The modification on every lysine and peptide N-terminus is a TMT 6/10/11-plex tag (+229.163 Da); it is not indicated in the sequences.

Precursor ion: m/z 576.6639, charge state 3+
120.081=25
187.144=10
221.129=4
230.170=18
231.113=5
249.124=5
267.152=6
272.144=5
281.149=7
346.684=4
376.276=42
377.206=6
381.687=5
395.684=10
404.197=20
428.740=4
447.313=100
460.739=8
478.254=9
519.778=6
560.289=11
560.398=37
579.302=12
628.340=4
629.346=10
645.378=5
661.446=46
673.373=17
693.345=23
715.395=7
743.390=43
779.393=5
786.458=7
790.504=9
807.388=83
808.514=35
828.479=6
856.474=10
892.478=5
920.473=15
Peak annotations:
y1 376.28
y2 447.31
y3 560.40
y4 661.45
y5 808.51
b1 377.21
b2 478.25
b3 579.30
b4 693.35
b5 807.39
b6 920.47
y5-H2O 790.50
b4-CH4SO 629.35
b5-CH4SO 743.39
b6-CH4SO 856.47
a5 779.39
a6 892.48
int. FT-CO 221.13
int. FT-H2O 231.11
int. FT 249.12
imm. F 120.08
tag ion 230.17
Sequence: M(+15.99)TTNNIFTIAK (confidence 99%)
Chemical formula: C71[13C]8H132N16[15N]2O22S; Calculated mass: 1726.9693 Da; Precursor mass error: +0.3 ppm; Intensity explained: 79%; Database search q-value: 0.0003; Source protein: AP complex subunit beta (AP-1-2beta, Q24253); Protein positions: 851-861; Organism: Drosophila melanogaster; Neutral mass: 1726.970 Da; Residues the ladder does not order: none

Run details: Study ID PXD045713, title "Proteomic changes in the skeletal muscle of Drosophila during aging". This one is from Drosophila melanogaster. Experimental condition: run type: fraction series; strain: w1118; material: thorax (skeletal muscle), male; mixed conditions: age 1 week and 8 weeks; fraction: 13. Enzyme: trypsin. The instrument in this experiment was Orbitrap Fusion; ions were fragmented by HCD.